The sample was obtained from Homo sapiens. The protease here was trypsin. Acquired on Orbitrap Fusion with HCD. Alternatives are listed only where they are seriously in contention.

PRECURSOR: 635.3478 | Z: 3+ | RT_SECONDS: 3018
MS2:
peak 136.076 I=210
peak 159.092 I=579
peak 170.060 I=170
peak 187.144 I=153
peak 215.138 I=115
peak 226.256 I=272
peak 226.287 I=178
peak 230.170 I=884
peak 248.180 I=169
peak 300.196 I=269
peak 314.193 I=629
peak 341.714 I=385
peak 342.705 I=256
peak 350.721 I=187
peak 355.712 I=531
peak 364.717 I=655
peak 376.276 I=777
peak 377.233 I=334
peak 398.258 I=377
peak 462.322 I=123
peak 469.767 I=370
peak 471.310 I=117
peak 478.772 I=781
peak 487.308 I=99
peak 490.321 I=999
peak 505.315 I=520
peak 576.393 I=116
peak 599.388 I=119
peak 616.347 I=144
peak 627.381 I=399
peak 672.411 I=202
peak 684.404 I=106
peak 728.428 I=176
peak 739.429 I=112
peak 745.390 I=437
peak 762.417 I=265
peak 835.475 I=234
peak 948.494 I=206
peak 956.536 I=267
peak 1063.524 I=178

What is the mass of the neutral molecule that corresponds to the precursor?
The neutral mass is 1903.022 Da, from (m/z − 1.00728) × 3.

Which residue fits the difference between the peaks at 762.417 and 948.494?
Measured gap 186.077 versus residue mass 186.079: a match to tryptophan (W).

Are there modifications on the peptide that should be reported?
Yes, as follows: a TMT 6/10/11-plex tag on the N-terminus and a TMT 6/10/11-plex tag on K11.

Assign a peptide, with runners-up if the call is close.
1. [TMT6plex]-FLHTLDWQEEK[TMT6plex] 99%

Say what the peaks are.
m/z 490.321: b2
m/z 230.170: cleaved tag
m/z 478.772: b6(2+)
m/z 376.276: y1
m/z 364.717: b4(2+)
m/z 314.193: b3(2+)
m/z 159.092: Imm-W
m/z 355.712: b4-H2O(2+)
m/z 505.315: y2
m/z 745.390: y4-NH3
m/z 627.381: b3
m/z 469.767: b6-H2O(2+)
m/z 377.233: b1
m/z 956.536: b6
m/z 762.417: y4
m/z 948.494: y5
m/z 1063.524: y6
m/z 728.428: b4
m/z 187.144: int TL-CO
m/z 616.347: y3-H2O
m/z 462.322: a2
m/z 599.388: a3
m/z 215.138: int TL
m/z 487.308: y2-H2O